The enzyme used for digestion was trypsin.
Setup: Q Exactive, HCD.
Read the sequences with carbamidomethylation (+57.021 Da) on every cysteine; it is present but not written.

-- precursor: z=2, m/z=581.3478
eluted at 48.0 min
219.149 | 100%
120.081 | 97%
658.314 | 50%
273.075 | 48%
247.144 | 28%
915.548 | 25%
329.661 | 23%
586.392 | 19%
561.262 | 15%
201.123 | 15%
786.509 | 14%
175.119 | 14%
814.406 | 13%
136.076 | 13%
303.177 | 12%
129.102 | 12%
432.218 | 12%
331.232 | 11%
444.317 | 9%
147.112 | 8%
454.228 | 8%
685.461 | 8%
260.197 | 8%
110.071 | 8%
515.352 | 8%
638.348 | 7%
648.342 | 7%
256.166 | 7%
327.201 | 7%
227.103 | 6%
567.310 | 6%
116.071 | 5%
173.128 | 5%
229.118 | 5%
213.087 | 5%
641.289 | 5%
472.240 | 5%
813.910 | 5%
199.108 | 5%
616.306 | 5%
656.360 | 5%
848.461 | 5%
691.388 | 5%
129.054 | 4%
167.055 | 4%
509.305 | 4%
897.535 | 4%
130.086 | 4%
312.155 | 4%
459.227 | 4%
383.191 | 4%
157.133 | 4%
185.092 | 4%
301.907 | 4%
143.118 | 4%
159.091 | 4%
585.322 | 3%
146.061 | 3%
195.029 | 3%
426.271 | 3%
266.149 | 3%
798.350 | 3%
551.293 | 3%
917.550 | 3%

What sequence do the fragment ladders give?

Precursor m/z = 581.3478, charge = 2+, neutral mass = 1160.681 Da.

y series, read from the C-terminus, beginning at water plus a proton (19.018):
y1 147.112: +128.094 = K
y2 260.197: +113.085 = L/I
y3 331.232: +71.035 = A
y4 444.317: +113.085 = L/I
y5 515.352: +71.035 = A
y6 586.392: +71.040 = A
y7 685.461: +99.069 = V
y8 786.509: +101.048 = T
y9 915.548: +129.039 = E
End of the y ladder to MH+: 246.14 = possibly F + V

These singly charged ions give only part of the sequence: [gap 246.14]ETVAALALK. I and L are not distinguished.

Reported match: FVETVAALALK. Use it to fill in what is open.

246.14: FV, 246.137 by calculation
Whole peptide: calculated 1160.681 Da, measured 1160.681.

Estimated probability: 0.99
Explained peaks: a2 (219.149) | imm(F) (120.081) | b2 (247.144) | y9 (915.548) | y6 (586.392) | int. TV (201.123) | y8 (786.509) | y1-H2O (129.102) | y3 (331.232) | y4 (444.317) | y1 (147.112) | y7 (685.461) | y2 (260.197) | y5 (515.352) | int. AAL (256.166) | int. AALA (327.201) | int. TV-CO (173.128) | int. VE (229.118) | y9-H2O (897.535) | y1-NH3 (130.086) | b4-H2O (459.227)